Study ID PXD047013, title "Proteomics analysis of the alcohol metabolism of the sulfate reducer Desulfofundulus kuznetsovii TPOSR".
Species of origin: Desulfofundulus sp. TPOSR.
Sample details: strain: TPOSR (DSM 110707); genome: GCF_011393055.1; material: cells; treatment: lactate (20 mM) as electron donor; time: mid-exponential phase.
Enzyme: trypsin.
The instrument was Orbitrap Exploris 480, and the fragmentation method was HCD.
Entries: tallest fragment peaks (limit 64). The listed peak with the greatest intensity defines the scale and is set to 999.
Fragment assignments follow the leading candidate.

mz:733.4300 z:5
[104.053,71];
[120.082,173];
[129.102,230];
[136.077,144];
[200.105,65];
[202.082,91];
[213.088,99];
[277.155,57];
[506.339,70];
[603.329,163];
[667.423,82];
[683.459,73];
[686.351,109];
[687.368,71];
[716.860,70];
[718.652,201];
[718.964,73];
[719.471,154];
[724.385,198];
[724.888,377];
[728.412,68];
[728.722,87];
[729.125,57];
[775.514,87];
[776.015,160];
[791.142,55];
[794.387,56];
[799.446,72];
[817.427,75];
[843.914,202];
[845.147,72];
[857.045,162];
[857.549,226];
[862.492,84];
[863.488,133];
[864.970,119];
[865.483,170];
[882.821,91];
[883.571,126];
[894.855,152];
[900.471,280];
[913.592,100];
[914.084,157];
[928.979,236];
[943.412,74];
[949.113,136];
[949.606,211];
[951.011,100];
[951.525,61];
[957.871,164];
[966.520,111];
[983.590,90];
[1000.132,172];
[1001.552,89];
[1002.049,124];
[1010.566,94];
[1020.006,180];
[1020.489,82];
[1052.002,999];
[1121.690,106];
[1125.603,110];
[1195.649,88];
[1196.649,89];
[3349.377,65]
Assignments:
857.549,y_15++ 13C
857.045,y_15++
776.015,y_14++ 13C
136.077,Imm-Y
949.113,y_17++
883.571,y_8+
913.592,y_16++
775.514,y_14++
683.459,y_12++
718.964,y_13++
506.339,y_9++
Possible sequences: {"IKEVILATNPDVEGDATALYLAQLIKPLGLKVTR": "toss-up"}
Observed mass: 3662.114 Da